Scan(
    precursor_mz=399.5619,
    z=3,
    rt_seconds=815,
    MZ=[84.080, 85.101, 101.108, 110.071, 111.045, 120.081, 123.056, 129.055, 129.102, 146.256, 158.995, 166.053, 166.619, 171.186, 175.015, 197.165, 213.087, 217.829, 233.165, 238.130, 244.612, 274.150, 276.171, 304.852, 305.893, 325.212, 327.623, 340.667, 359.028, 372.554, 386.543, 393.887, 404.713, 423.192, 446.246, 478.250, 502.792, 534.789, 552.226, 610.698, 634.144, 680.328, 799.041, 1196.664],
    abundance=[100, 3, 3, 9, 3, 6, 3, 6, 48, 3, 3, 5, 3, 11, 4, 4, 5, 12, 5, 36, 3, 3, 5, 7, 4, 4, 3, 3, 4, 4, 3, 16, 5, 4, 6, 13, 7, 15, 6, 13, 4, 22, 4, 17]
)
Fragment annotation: 166.05 y1, 423.19 y3, 552.23 y4, 680.33 y5, 340.67 y5(2+), 404.71 y6(2+), 478.25 y7(2+), 534.79 y8(2+), 502.79 y8-CH4SO(2+), 101.11 a1, 393.89 precursor-NH3(3+), 1196.66 precursor, 84.08 Imm-K-NH3, 120.08 Imm-F
Possible identities:
1) KIFKKEKEM(ox)	99%
Modified residues: oxidation on M9; Molecular formula: C54H93N13O15S; Calculated monoisotopic mass: 1195.6635 Da; Matched intensity: 50%; Source protein: Proliferation-associated protein 2G4 (PA2G4, Q9UQ80); Protein positions: 62-70; Order not fixed by the main ion series: K7-E8

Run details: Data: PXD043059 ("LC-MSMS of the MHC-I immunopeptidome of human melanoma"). The biological source of the sample is Homo sapiens. Experimental condition: extract: MHC class I immunoprecipitated peptides. No protease was used to prepare these peptides. The peptides were measured on orbitrap.